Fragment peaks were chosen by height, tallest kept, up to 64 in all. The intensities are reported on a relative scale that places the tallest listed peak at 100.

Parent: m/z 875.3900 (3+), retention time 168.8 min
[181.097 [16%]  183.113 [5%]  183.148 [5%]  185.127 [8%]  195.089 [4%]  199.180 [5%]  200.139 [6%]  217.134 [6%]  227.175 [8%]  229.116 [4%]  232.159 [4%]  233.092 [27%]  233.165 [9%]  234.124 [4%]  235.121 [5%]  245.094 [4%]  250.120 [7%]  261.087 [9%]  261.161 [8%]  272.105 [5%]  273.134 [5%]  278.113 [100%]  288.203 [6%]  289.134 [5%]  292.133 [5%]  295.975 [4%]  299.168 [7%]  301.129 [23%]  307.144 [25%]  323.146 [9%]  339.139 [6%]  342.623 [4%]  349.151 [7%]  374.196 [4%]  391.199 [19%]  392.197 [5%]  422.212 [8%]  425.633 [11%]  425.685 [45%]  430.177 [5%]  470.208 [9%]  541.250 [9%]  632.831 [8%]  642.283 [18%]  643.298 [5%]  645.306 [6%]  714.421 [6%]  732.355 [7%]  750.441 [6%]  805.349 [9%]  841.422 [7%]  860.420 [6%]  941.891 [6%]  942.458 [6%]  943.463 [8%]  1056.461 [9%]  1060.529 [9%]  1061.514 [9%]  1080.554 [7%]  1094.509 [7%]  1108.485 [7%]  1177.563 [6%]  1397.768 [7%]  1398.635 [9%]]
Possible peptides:
- YNLFSVSN[+0.9840]HYGGLDGGHYTAYC[+57.0215]K (prob. 70%)
- YNLFSVSNHYGGLDGGHYTAYC[+57.0215]K via the M+1 peak (prob. 15%)
Protein's organism: Homo sapiens
Peak identities, assuming the first:
278.113 b_2
307.144 y_2
391.199 b_3
642.283 y_5
541.250 y_4
470.208 y_3
261.087 b_2-NH3
1398.635 y_13
805.349 y_6
1056.461 y_9
250.120 a_2
1108.485 y_20-H2O++
941.891 y_17-H2O++
289.134 y_2-H2O

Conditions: Taxon: Homo sapiens. Experimental condition: material: eutopic endometrial stromal cells; method: SILAC spike-in standard, Q Exactive LC-MS/MS. Digestion: trypsin. Dissociation method: HCD.